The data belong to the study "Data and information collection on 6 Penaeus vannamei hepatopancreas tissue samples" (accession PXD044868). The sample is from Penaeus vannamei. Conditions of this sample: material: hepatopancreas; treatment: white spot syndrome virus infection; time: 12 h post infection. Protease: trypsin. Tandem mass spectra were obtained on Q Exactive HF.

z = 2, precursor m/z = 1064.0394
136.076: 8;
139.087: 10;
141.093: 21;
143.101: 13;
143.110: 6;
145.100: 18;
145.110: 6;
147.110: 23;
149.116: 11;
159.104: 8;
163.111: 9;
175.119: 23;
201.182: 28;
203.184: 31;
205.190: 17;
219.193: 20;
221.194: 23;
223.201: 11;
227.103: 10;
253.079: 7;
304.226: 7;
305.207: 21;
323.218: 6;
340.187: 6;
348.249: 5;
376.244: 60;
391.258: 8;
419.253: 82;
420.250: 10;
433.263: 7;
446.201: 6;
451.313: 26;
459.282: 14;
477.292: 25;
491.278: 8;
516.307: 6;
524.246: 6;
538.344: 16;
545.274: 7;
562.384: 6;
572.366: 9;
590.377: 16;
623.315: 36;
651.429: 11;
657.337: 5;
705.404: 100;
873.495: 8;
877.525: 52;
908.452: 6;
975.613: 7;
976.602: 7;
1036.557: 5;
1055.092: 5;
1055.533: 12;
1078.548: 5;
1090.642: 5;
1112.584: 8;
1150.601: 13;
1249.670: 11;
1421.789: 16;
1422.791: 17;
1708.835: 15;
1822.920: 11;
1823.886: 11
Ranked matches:
* (itraq8)-NPVNNQTFGIDVGYER (prob. 0.90)
Modified residues: an iTRAQ 8-plex tag on the N-terminus
Molecular formula: C86[13C]7H143N26[15N]O30
Calculated monoisotopic mass: 2126.0699 Da
Mass error: -2.7 ppm
Taxon: Penaeus vannamei
Precursor neutral mass: 2126.064 Da
Peak annotations:
136.076: 8 [imm Y];
139.087: 10 [?];
141.093: 21 [?];
143.101: 13 [?];
143.110: 6 [?];
145.100: 18 [?];
145.110: 6 [?];
147.110: 23 [?];
149.116: 11 [?];
159.104: 8 [?];
163.111: 9 [?];
175.119: 23 [y1];
201.182: 28 [?];
203.184: 31 [?];
205.190: 17 [?];
219.193: 20 [?];
221.194: 23 [?];
223.201: 11 [?];
227.103: 10 [?];
253.079: 7 [?];
304.226: 7 [?];
305.207: 21 [?];
323.218: 6 [?];
340.187: 6 [?];
348.249: 5 [?];
376.244: 60 [?];
391.258: 8 [a1];
419.253: 82 [b1];
420.250: 10 [?];
433.263: 7 [?];
446.201: 6 [?];
451.313: 26 [?];
459.282: 14 [?];
477.292: 25 [?];
491.278: 8 [?];
516.307: 6 [b2];
524.246: 6 [y4];
538.344: 16 [?];
545.274: 7 [?];
562.384: 6 [?];
572.366: 9 [?];
590.377: 16 [?];
623.315: 36 [y5];
651.429: 11 [?];
657.337: 5 [?];
705.404: 100 [?];
873.495: 8 [?];
877.525: 52 [?];
908.452: 6 [y8];
975.613: 7 [?];
976.602: 7 [?];
1036.557: 5 [?];
1055.092: 5 [?];
1055.533: 12 [y9];
1078.548: 5 [?];
1090.642: 5 [?];
1112.584: 8 [?];
1150.601: 13 [?];
1249.670: 11 [?];
1421.789: 16 [?];
1422.791: 17 [?];
1708.835: 15 [y15];
1822.920: 11 [?];
1823.886: 11 [?]
Probable second peptide in the scan: (itraq8)-ATIDPAYNVPELSK(itraq8)/2 at m/z 1063.59, with b4 705.404, b6 873.495, y5 877.525, y6 976.602, b7 1036.557, y7 1090.642, b8 1150.601, b9 1249.670, y10 1421.789